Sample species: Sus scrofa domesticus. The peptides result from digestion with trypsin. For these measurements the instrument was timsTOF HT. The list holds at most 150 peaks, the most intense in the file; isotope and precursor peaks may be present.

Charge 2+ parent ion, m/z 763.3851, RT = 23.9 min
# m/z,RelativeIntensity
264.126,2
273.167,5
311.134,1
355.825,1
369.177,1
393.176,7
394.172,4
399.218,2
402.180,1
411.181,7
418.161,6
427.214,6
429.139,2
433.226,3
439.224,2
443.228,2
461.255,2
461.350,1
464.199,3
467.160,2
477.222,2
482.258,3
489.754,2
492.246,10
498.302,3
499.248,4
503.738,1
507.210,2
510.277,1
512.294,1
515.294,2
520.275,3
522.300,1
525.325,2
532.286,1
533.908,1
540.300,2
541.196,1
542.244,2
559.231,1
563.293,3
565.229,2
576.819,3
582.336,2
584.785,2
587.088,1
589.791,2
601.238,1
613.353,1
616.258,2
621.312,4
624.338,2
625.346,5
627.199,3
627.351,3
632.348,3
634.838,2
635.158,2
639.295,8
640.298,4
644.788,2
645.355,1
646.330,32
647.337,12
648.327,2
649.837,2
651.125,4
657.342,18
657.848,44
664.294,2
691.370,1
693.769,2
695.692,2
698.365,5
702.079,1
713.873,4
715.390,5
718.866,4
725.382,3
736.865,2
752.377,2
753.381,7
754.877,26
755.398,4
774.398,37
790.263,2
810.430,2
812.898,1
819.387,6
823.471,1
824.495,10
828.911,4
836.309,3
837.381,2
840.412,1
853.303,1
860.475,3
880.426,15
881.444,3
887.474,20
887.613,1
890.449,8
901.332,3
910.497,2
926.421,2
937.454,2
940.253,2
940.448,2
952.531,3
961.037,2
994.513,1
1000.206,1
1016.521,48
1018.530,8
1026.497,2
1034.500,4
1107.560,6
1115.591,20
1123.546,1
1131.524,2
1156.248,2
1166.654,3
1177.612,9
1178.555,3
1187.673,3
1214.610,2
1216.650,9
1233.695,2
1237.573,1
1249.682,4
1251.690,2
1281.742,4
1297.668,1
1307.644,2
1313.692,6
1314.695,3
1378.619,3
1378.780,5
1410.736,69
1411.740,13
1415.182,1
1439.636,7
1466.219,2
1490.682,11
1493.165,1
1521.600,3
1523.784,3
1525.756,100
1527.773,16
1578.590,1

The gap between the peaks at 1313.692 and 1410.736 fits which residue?
Observed 97.044, residue mass 97.053, matched to proline (P).

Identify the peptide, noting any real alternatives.
DPPTVELQGGLM(+15.99)PR
Probability correct: 95%
Also possible: DPPTVELQGGLMP(+15.99)R (confidence 5%)

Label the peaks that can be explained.
1525.756 is precursor; 1410.736 is y(13); 1016.521 is y(9); 774.398 is y(7); 646.330 is y(6); 754.877 is precursor-NH3 2+; 887.474 is y(8); 1115.591 is y(10); 657.342 is y(12) 2+; 880.426 is b(8); 1411.740 is y(13) isotope; 647.337 is y(6) isotope; 492.246 is b(5)-H2O; 1216.650 is y(11); 639.295 is b(6); 411.181 is b(4); 393.176 is b(4)-H2O; 1313.692 is y(12); 1107.560 is b(11); 427.214 is int PTVE; 625.346 is y(12)-CH4SO 2+; 640.298 is b(6) isotope; 1249.682 is y(12)-CH4SO; 1314.695 is y(12) isotope; 582.336 is y(6)-CH4SO; 540.300 is int PTVEL; 752.377 is b(7); 937.454 is b(9); 648.327 is y(12)-H2O 2+; 823.471 is y(8)-CH4SO; 532.286 is y(4); 402.180 is y(3)-NH3; 1237.573 is b(12)-NH3

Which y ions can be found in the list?
y4, y6, y7, y8, y9, y10, y11, y12 and y13.

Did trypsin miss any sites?
None.

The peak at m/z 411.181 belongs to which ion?
The ion b(4) gives the peak at m/z 411.181; it corresponds to the first 4 residues (DPPT), charge 1+.

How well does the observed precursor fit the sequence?
The theoretical value, m/z 763.3876, yields a relative error of -3.3 ppm.